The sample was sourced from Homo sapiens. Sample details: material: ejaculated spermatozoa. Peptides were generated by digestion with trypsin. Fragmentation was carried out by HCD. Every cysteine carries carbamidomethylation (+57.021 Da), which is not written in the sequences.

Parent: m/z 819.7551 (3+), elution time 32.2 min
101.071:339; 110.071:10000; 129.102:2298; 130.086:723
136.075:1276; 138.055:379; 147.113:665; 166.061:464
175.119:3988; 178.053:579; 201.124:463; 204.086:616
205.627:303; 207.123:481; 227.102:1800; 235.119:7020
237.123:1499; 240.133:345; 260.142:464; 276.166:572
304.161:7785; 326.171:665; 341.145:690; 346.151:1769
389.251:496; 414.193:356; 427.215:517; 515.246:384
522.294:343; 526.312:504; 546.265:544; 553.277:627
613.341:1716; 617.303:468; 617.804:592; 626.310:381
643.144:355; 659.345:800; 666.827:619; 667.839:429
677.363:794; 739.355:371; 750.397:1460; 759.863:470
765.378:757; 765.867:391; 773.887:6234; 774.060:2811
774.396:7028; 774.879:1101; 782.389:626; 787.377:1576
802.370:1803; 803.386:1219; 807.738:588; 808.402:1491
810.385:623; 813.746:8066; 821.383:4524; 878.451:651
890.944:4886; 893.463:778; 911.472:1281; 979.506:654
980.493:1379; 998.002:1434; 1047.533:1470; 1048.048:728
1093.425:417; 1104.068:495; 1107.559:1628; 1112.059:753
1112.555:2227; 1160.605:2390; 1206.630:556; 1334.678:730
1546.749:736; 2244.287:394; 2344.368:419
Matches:
1. HPEVTLPHPDQVQTQHSHLTR (secure, 99%)
Modified residues: none
Chemical formula: C106H165N35O33
Calculated monoisotopic mass: 2456.2309 Da
Bond coverage: 17 of 20
Measured neutral mass: 2456.243 Da
Stretches of unproven order: T5-L6, P7-H8, P9-D10
Peak assignments: 175.12 = y1 | 276.17 = y2 | 389.25 = y3 | 526.31 = y4 | 613.34 = y5 | 750.40 = y6 | 878.45 = y7 | 979.51 = y8 | 1107.56 = y9 | 1206.63 = y10 | 1334.68 = y11 | 667.84 = y11^2+ | 1546.75 = y13 | 773.89 = y13^2+ | 890.94 = y15^2+ | 998.00 = y17^2+ | 1047.53 = y18^2+ | 1112.06 = y19^2+ | 1160.61 = y20^2+ | 774.06 = y20^3+ | 235.12 = b2 | 677.36 = b6 | 911.47 = b8 | 626.31 = b11^2+ | 765.38 = y13-NH3^2+ | 346.15 = b3-H2O | 546.27 = b5-H2O | 659.35 = b6-H2O | 893.46 = b8-H2O | 553.28 = b10-H2O^2+ | 617.30 = b11-H2O^2+ | 617.80 = b11-NH3^2+ | 666.83 = b12-H2O^2+ | 207.12 = a2 | 813.75 = precursor-H2O^3+ | 201.12 = int VT | 227.10 = int PE | 326.17 = int PEV | 341.15 = int PDQ | 427.22 = int PEVT | 101.07 = imm. Q | 110.07 = imm. H | 774.40 = y20^3+ iso1